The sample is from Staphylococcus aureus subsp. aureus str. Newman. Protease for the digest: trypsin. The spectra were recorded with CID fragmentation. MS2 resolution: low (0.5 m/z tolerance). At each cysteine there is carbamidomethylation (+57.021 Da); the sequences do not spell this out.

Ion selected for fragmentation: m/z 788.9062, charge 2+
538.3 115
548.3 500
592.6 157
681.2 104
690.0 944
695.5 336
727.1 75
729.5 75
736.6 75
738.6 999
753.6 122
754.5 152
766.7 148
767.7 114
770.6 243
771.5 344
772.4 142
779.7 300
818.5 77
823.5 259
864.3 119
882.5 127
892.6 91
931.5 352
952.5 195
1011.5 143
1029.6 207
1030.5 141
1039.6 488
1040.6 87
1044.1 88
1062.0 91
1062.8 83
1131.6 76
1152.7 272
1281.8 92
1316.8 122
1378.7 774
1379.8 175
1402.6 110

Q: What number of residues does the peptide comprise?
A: The peptide is 13 residues long.

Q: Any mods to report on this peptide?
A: Nope.

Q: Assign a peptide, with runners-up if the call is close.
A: TPPELSEQFPYIR
Estimated confidence: confident, 99%
Close rivals: none close

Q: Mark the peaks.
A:
538.3	b5
548.3	y4
690.0	y11²⁺
695.5	y5
729.5	y12-H2O²⁺
736.6	b7-H2O
738.6	y12²⁺
754.5	b7
779.7	prec-H2O²⁺
823.5	y6
882.5	b8
952.5	y7
1011.5	b9-H2O
1029.6	b9
1030.5	b9 iso1
1039.6	y8
1040.6	y8 iso1
1152.7	y9
1281.8	y10
1378.7	y11
1379.8	y11 iso1
1402.6	b12

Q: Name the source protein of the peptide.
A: DNA polymerase I (polA, A0A0H3K8Y7), residues 79 to 91.

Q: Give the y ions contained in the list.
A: y4, y5, y6, y7, y8, y9, y10, y11 and y12.

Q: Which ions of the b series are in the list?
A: b5, b7, b8, b9 and b12.

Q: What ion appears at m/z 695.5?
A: The ion y5 gives the peak at m/z 695.5; it corresponds to the last 5 residues (FPYIR), charge 1+.